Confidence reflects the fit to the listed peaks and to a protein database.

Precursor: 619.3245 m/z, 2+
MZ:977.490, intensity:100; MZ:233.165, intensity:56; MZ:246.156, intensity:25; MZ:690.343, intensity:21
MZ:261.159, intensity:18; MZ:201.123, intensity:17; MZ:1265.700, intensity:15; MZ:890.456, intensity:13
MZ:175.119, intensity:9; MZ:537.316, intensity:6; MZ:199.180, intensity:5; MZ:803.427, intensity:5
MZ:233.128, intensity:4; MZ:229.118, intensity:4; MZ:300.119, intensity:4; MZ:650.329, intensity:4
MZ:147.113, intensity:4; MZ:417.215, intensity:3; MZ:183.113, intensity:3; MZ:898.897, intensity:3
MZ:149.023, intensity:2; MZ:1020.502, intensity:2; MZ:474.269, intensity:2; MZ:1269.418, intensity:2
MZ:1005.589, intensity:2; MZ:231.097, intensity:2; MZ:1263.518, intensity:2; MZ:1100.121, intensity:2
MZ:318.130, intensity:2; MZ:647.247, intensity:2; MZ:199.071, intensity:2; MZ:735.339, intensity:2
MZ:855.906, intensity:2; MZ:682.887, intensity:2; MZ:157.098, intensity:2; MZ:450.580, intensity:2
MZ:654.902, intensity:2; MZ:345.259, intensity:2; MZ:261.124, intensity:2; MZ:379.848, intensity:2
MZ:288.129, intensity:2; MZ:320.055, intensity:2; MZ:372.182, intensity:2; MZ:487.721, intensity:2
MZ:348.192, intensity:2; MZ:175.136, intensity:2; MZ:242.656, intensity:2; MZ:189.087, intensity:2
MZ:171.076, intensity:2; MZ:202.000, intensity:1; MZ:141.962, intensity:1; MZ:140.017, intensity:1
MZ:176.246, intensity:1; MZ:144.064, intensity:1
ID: FISSLSEIDAR - 99%
Mods: none
Elemental formula: C54H88N14O19
Calculated monoisotopic mass: 1236.6350 Da
Precursor mass error: -0.5 ppm
Matched intensity: 73%
Bond coverage: 7 of 10
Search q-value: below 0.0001
Protein: Protein mab-21-like 2 (Mab21l2, Q8BPP1)
Residues: 52-62
Measured neutral mass: 1236.634 Da
Order taken from the database: F1-I2, S6-E7, I8-D9
Peak identities:
MZ:977.490, intensity:100, annotation:y9; MZ:233.165, intensity:56, annotation:a2; MZ:246.156, intensity:25, annotation:y2; MZ:690.343, intensity:21, annotation:y6
MZ:261.159, intensity:18, annotation:b2; MZ:201.123, intensity:17, annotation:internal IS; MZ:1265.700, intensity:15, annotation:unknown; MZ:890.456, intensity:13, annotation:y8
MZ:175.119, intensity:9, annotation:y1; MZ:537.316, intensity:6, annotation:unknown; MZ:199.180, intensity:5, annotation:unknown; MZ:803.427, intensity:5, annotation:y7
MZ:233.128, intensity:4, annotation:unknown; MZ:229.118, intensity:4, annotation:internal ID; MZ:300.119, intensity:4, annotation:unknown; MZ:650.329, intensity:4, annotation:unknown
MZ:147.113, intensity:4, annotation:unknown; MZ:417.215, intensity:3, annotation:b4-H2O; MZ:183.113, intensity:3, annotation:internal IS-H2O; MZ:898.897, intensity:3, annotation:unknown
MZ:149.023, intensity:2, annotation:unknown; MZ:1020.502, intensity:2, annotation:unknown; MZ:474.269, intensity:2, annotation:y4; MZ:1269.418, intensity:2, annotation:unknown
MZ:1005.589, intensity:2, annotation:unknown; MZ:231.097, intensity:2, annotation:unknown; MZ:1263.518, intensity:2, annotation:unknown; MZ:1100.121, intensity:2, annotation:unknown
MZ:318.130, intensity:2, annotation:unknown; MZ:647.247, intensity:2, annotation:unknown; MZ:199.071, intensity:2, annotation:unknown; MZ:735.339, intensity:2, annotation:unknown
MZ:855.906, intensity:2, annotation:unknown; MZ:682.887, intensity:2, annotation:unknown; MZ:157.098, intensity:2, annotation:unknown; MZ:450.580, intensity:2, annotation:unknown
MZ:654.902, intensity:2, annotation:unknown; MZ:345.259, intensity:2, annotation:unknown; MZ:261.124, intensity:2, annotation:unknown; MZ:379.848, intensity:2, annotation:unknown
MZ:288.129, intensity:2, annotation:unknown; MZ:320.055, intensity:2, annotation:unknown; MZ:372.182, intensity:2, annotation:unknown; MZ:487.721, intensity:2, annotation:unknown
MZ:348.192, intensity:2, annotation:b3; MZ:175.136, intensity:2, annotation:unknown; MZ:242.656, intensity:2, annotation:unknown; MZ:189.087, intensity:2, annotation:unknown
MZ:171.076, intensity:2, annotation:unknown; MZ:202.000, intensity:1, annotation:unknown; MZ:141.962, intensity:1, annotation:unknown; MZ:140.017, intensity:1, annotation:unknown
MZ:176.246, intensity:1, annotation:unknown; MZ:144.064, intensity:1, annotation:unknown

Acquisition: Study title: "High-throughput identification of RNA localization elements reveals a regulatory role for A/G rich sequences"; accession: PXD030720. Taxon: Mus musculus. The peptides come from proteins digested with trypsin. The instrument used was Q Exactive HF. Where isotope peaks gave a fragment's charge, it was converted to its singly charged m/z.